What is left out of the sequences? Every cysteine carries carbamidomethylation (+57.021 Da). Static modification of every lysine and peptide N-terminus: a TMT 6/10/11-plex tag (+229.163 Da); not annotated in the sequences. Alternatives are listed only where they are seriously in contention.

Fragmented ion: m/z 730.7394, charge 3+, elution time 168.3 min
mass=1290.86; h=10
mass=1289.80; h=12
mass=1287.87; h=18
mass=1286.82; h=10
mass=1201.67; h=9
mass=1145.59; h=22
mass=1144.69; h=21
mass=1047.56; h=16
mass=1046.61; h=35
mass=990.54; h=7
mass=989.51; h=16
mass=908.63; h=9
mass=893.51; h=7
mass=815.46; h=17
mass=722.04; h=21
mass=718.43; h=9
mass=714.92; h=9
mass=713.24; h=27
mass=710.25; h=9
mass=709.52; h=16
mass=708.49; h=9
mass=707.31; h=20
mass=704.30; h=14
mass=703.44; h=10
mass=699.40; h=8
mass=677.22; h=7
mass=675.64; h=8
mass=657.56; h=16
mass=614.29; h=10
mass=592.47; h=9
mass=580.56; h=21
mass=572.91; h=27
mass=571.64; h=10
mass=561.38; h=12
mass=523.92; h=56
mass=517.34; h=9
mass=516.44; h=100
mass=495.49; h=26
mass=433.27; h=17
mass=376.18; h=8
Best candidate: QFAAQANAIGPW[Dioxidation]IQGK
Reliability: 40%
Neutral mass: 2189.196 Da
Identified fragments: 376.18 = y1, 433.27 = y2, 561.38 = y3, 989.51 = y6, 495.49 = y6++, 1046.61 = y7, 523.92 = y7++, 580.56 = y8++, 516.44 = b8++, 1144.69 = b9, 572.91 = b9++, 1201.67 = b10, 815.46 = b13++, 699.40 = y11-H2O++, 592.47 = b10-H2O++, 990.54 = y6 isotope, 1047.56 = y7 isotope

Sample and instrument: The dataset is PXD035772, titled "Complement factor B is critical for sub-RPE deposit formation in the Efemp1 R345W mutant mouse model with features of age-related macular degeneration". Taxon: Mus musculus. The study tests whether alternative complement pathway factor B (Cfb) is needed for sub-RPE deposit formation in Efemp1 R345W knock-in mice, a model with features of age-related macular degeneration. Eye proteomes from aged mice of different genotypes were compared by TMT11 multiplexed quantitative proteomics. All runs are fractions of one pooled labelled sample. Protease: trypsin. MS instrument: Orbitrap Fusion Lumos | fragmentation: CID. MS2 resolution: low (0.5 m/z tolerance).